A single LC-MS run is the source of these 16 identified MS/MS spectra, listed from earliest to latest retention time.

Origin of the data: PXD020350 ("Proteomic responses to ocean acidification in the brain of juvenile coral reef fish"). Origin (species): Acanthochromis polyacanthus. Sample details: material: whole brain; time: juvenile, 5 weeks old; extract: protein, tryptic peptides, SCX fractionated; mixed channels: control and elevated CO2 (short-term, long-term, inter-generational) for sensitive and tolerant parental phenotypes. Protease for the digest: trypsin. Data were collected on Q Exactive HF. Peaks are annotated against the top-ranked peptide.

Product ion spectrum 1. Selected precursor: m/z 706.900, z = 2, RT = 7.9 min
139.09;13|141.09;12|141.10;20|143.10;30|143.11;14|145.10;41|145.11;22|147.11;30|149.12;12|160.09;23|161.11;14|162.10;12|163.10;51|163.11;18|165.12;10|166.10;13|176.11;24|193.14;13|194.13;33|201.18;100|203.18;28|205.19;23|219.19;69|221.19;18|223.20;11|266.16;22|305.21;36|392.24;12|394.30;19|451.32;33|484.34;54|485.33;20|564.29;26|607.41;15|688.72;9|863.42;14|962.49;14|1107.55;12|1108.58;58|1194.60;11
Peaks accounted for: 305.21: cleaved tag | 451.32: y1 | 564.29: b3 | 607.41: y3 | 962.49: b7 | 863.42: b6 | 392.24: b1
Proposed sequence: [+304.2054]-SGDNQGVK[+304.2054]
Assignment confidence: good
Lower-ranked matches: none
Share of listed intensity explained: 15%; Neutral mass: 1411.785 Da

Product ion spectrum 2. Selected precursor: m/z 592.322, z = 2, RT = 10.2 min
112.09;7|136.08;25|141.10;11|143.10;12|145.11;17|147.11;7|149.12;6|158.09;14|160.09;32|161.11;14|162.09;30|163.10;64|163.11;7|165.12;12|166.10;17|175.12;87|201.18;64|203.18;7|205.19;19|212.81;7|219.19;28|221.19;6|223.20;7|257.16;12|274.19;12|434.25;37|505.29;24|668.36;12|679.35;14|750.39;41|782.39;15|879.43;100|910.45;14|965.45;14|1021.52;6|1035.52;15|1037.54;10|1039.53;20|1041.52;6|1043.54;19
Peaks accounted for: 175.12: y1 | 750.39: y6 | 434.25: b1 | 136.08: Imm-Y | 505.29: b2 | 782.39: b4 | 679.35: y5 | 910.45: b5 | 158.09: y1-17 | 668.36: b3 | 274.19: y2 | 257.16: y2-17 | 112.09: Imm-R-17
Proposed sequence: [+304.2054]-EAYNQVR
Assignment confidence: firm
Lower-ranked matches: none
Share of listed intensity explained: 36%; Protein: Coactosin-like protein (A0A3Q1G764); Neutral mass: 1182.629 Da

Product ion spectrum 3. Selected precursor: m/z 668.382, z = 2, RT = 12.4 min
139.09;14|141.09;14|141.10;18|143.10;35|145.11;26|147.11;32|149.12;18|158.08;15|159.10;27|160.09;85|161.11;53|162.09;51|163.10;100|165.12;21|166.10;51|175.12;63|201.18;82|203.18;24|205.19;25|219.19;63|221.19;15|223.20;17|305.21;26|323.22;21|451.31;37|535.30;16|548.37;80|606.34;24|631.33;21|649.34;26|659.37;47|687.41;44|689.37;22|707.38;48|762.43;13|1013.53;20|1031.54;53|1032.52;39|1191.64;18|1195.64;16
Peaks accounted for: 175.12: y1 | 659.37: parent-18^2+ | 687.41: y6 | 649.34: b4 | 631.33: b4-18 | 762.43: b5
Proposed sequence: [+304.2054]-SAADIISQAR
Assignment confidence: good
Lower-ranked matches: none
Share of listed intensity explained: 15%; Protein: Dihydropyrimidinase like 3 (A0A3Q1GHY4); Neutral mass: 1334.749 Da

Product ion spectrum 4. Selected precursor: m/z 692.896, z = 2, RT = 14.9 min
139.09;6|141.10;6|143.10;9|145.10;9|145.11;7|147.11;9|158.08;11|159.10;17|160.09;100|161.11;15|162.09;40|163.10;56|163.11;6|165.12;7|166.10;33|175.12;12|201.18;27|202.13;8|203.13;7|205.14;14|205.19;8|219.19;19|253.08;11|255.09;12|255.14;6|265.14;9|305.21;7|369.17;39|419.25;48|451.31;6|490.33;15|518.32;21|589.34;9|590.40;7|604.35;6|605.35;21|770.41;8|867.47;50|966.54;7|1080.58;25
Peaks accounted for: 867.47: y9 | 419.25: b1 | 518.32: b2 | 490.33: a2 | 175.12: y1 | 770.41: y8 | 305.21: cleaved tag | 966.54: y10
Proposed sequence: [+304.2054]-NVPPPISGGSR
Assignment confidence: good
Lower-ranked matches: none
Share of listed intensity explained: 23%; Neutral mass: 1383.777 Da

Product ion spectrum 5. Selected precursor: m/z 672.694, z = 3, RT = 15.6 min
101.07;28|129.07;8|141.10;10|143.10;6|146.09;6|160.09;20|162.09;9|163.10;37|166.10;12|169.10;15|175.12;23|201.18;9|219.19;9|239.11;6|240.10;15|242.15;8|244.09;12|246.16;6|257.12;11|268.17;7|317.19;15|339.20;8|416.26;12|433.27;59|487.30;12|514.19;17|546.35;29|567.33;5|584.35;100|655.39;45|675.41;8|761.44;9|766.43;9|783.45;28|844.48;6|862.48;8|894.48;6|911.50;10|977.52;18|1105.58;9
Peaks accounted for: 584.35: y6 | 433.27: b1 | 655.39: y7 | 546.35: b2 | 783.45: y8 | 101.07: Imm-Q | 175.12: y1 | 977.52: b6 | 169.10: internal-AP | 317.19: y3 | 244.09: internal-DQ | 487.30: y5 | 416.26: y4 | 257.12: internal-QQ | 911.50: y9 | 141.10: internal-AP-28 | 1105.58: b7 | 766.43: y8-17 | 761.44: b4 | 339.20: internal-APAV | 242.15: internal-LQ | 862.48: b5 | 268.17: internal-PAV | 246.16: y2 | 894.48: y9-17 | 844.48: b5-18
Proposed sequence: [+304.2054]-QLQSTDQQQAPAVAAR
Assignment confidence: firm
Lower-ranked matches: none
Share of listed intensity explained: 75%; Neutral mass: 2015.060 Da

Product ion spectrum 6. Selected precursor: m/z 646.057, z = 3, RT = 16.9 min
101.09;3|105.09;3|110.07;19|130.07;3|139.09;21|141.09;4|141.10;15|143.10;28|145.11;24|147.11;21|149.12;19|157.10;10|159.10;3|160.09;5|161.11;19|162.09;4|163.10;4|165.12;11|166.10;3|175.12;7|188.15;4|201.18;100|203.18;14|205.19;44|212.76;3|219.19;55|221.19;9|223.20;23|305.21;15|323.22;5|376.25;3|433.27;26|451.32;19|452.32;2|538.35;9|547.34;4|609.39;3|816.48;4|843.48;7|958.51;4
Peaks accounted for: 433.27: b1 | 451.32: y1 | 305.21: cleaved tag | 538.35: y2 | 843.48: y5 | 958.51: y6 | 547.34: b4^2+ | 609.39: y3
Proposed sequence: [+304.2054]-QLK[+304.2054]DFSASK[+304.2054]
Assignment confidence: good
Lower-ranked matches: none
Share of listed intensity explained: 15%; Neutral mass: 1935.149 Da

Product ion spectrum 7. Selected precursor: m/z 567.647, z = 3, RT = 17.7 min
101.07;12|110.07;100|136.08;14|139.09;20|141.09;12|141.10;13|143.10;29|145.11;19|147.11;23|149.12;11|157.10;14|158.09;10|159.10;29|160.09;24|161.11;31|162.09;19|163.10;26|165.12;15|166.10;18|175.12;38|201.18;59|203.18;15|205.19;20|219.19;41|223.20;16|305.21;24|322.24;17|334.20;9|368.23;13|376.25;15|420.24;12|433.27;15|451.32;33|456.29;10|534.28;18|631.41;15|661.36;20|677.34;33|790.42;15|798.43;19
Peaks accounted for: 110.07: Imm-H | 175.12: y1 | 677.34: b3 | 305.21: cleaved tag | 661.36: y6 | 798.43: y7 | 790.42: b4 | 433.27: b1 | 101.07: Imm-Q | 158.09: y1-17
Proposed sequence: [+304.2054]-QEDIIHTANLSR
Assignment confidence: firm
Lower-ranked matches: none
Share of listed intensity explained: 32%; Neutral mass: 1699.919 Da

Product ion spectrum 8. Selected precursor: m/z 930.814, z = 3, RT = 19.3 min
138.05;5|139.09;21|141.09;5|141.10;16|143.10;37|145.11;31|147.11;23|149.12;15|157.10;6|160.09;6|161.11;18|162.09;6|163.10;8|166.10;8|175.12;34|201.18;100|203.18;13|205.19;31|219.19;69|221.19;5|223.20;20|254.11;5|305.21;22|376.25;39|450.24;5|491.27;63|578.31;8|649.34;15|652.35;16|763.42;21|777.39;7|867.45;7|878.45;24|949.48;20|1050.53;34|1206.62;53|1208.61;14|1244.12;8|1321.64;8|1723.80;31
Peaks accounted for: 491.27: b2 | 1206.62: y11 | 376.25: b1 | 1050.53: y9 | 175.12: y1 | 1723.80: y16 | 878.45: y7 | 305.21: cleaved tag | 949.48: y8 | 649.34: y5 | 1321.64: y12 | 578.31: b3 | 777.39: y6 | 450.24: y3
Proposed sequence: [+304.2054]-ADSGK[+304.2054]PSSMDGVTATQAQQFR
Assignment confidence: firm
Lower-ranked matches: none
Share of listed intensity explained: 41%; Neutral mass: 2789.420 Da

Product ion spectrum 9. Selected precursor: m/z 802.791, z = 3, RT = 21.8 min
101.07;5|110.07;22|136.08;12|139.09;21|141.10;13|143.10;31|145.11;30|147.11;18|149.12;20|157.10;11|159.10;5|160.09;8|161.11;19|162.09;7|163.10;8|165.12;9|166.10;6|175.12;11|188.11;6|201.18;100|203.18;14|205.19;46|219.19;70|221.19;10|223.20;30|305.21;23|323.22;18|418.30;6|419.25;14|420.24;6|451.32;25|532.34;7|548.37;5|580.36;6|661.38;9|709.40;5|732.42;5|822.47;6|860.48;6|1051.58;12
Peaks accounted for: 451.32: y1 | 305.21: cleaved tag | 419.25: b1 | 136.08: Imm-Y | 661.38: b3 | 532.34: b2 | 860.48: b5 | 580.36: y2 | 822.47: y4 | 101.07: Imm-Q | 709.40: y3 | 732.42: b4
Proposed sequence: [+304.2054]-NLEAQYK[+304.2054]ELEEK[+304.2054]
Assignment confidence: good
Lower-ranked matches: none
Share of listed intensity explained: 18%; Neutral mass: 2405.351 Da

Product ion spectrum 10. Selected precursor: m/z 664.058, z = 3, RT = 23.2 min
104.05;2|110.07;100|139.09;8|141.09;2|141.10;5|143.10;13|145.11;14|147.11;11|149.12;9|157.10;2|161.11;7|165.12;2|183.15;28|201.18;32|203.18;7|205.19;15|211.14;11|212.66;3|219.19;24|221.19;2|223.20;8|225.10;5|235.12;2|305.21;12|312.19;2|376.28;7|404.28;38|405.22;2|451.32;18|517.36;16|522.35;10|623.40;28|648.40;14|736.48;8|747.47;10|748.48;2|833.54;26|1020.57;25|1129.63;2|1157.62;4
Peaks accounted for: 110.07: Imm-H | 404.28: b1 | 183.15: internal-PI-28 | 623.40: y3 | 833.54: y5 | 1020.57: b7 | 451.32: y1 | 517.36: b2 | 648.40: b3 | 305.21: cleaved tag | 211.14: internal-PI | 747.47: b4 | 522.35: y2 | 736.48: y4 | 376.28: a1 | 1157.62: b8 | 235.12: internal-HP | 104.05: Imm-M | 1129.63: a8 | 312.19: internal-PIT
Proposed sequence: [+304.2054]-VIMVTGDHPITAK[+304.2054]
Assignment confidence: firm
Lower-ranked matches: none
Share of listed intensity explained: 68%; Neutral mass: 1989.152 Da

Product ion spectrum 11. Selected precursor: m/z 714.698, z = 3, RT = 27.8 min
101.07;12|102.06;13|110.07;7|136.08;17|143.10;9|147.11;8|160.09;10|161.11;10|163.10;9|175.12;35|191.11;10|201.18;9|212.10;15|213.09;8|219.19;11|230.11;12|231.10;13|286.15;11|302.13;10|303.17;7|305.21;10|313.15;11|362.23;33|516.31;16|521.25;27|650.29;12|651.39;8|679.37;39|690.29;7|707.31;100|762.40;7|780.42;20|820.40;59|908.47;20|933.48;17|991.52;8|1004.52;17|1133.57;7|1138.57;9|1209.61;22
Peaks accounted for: 707.31: y6 | 820.40: y7 | 679.37: b4 | 175.12: y1 | 362.23: b1 | 521.25: y4 | 1209.61: b9 | 908.47: b6 | 780.42: b5 | 1004.52: y9 | 933.48: y8 | 136.08: Imm-Y | 516.31: b3 | 212.10: internal-TQ-18 | 102.06: Imm-E | 231.10: internal-TE | 101.07: Imm-Q | 650.29: y5 | 230.11: internal-TQ | 286.15: y2-17 | 305.21: cleaved tag | 302.13: internal-TEA | 1138.57: b8 | 213.09: internal-TE-18 | 991.52: b7-18 | 762.40: b5-18 | 303.17: y2 | 690.29: y6-17 | 1133.57: y10
Proposed sequence: [+304.2054]-GPGYTQTEAILGESMQR
Assignment confidence: firm
Lower-ranked matches: none
Share of listed intensity explained: 85%; Neutral mass: 2141.072 Da

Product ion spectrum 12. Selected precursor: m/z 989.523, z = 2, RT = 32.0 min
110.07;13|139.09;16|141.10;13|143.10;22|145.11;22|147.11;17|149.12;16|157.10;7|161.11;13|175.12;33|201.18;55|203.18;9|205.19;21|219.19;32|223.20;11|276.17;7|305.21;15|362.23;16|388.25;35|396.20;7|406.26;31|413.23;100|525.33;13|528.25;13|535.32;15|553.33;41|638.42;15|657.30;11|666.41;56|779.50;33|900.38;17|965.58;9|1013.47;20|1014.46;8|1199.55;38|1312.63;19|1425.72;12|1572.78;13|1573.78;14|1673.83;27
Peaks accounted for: 413.23: y3 | 666.41: b3 | 553.33: b2 | 1199.55: y9 | 175.12: y1 | 779.50: b4 | 406.26: b1 | 1013.47: y8 | 1312.63: y10 | 900.38: y7 | 535.32: b2-18 | 638.42: a3 | 305.21: cleaved tag | 1573.78: y12 isotope | 525.33: a2 | 1572.78: y12 | 528.25: y4 | 110.07: Imm-H | 1425.72: y11 | 657.30: y5 | 965.58: b5 | 276.17: y2 | 396.20: y3-17
Proposed sequence: [+304.2054]-TFLIWINEEDHTR
Assignment confidence: firm
Lower-ranked matches: none
Share of listed intensity explained: 62%; Protein: Creatine kinase U-type, mitochondrial (A0A3Q1FIJ3); Neutral mass: 1977.031 Da

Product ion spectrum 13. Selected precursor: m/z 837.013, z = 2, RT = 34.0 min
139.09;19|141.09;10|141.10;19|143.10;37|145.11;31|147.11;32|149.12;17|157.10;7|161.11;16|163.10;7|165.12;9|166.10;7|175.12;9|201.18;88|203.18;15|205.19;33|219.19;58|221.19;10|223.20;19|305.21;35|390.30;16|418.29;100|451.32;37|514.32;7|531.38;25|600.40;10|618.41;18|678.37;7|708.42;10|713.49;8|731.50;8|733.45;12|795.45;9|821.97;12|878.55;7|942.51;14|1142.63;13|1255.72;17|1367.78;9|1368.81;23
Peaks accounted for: 418.29: b1 | 451.32: y1 | 305.21: cleaved tag | 531.38: b2 | 618.41: b3 | 1255.72: y9 | 390.30: a1 | 942.51: y6 | 1142.63: y8 | 600.40: b3-18 | 708.42: y4 | 795.45: y5 | 713.49: b4-18 | 731.50: b4 | 878.55: b5
Proposed sequence: [+304.2054]-IISIFSGAEK[+304.2054]
Assignment confidence: good
Lower-ranked matches: none
Share of listed intensity explained: 39%; Protein: non-specific serine/threonine protein kinase (A0A3Q1G3L7); Neutral mass: 1672.011 Da

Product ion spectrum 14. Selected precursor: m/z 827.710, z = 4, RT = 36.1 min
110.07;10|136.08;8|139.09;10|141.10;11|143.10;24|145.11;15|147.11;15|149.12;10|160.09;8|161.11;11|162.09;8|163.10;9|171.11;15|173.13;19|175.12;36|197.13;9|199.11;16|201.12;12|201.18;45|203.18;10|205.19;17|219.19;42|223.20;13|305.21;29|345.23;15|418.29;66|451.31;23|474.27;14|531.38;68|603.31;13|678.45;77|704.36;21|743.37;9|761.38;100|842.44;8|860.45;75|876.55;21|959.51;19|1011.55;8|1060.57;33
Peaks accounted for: 761.38: y7 | 678.45: b3 | 860.45: y8 | 531.38: b2 | 418.29: b1 | 175.12: y1 | 1060.57: y10 | 305.21: cleaved tag | 704.36: y6 | 876.55: b5 | 173.13: internal-TV-28 | 959.51: y9 | 199.11: internal-PT | 171.11: internal-AV | 345.23: y3 | 474.27: y4 | 603.31: y5 | 201.12: internal-TV | 743.37: y7-18 | 1011.55: b12^2+ | 842.44: y8-18
Proposed sequence: [+304.2054]-IIFPTPEDK[+304.2054]DQELITVVGTEEAVR
Assignment confidence: firm
Lower-ranked matches: none
Share of listed intensity explained: 69%; Protein: Vigilin (A0A3Q1EXW4); Neutral mass: 3306.811 Da

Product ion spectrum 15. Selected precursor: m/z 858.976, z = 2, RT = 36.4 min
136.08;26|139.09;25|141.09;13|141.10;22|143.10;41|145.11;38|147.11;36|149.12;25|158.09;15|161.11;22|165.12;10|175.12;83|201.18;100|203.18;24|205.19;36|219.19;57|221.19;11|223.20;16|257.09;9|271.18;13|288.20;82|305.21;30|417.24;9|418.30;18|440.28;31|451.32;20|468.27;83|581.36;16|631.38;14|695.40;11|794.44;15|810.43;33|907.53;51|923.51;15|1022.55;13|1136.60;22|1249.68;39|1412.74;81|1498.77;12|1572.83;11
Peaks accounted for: 175.12: y1 | 468.27: b1 | 288.20: y2 | 1412.74: b9-17 | 907.53: y7 | 1249.68: y10 | 810.43: b4 | 440.28: a1 | 305.21: cleaved tag | 136.08: Imm-Y | 1136.60: y9 | 581.36: b2 | 158.09: y1-17 | 923.51: b5 | 794.44: y6 | 631.38: y5 | 1022.55: y8 | 271.18: y2-17 | 695.40: b3 | 417.24: y3
Proposed sequence: [+304.2054]-YLNDLYTLELR
Assignment confidence: firm
Lower-ranked matches: none
Share of listed intensity explained: 56%; Neutral mass: 1715.937 Da

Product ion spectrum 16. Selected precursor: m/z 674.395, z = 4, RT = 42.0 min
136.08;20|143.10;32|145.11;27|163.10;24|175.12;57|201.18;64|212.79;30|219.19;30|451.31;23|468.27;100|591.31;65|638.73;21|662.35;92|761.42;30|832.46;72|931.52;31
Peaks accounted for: 468.27: b1 | 662.35: y6 | 832.46: y8 | 591.31: y5 | 175.12: y1 | 931.52: y9 | 761.42: y7 | 136.08: Imm-Y
Proposed sequence: [+304.2054]-YPK[+304.2054]PDQLLSLVAVAVETSR
Assignment confidence: good
Lower-ranked matches: none
Share of listed intensity explained: 65%; Neutral mass: 2693.551 Da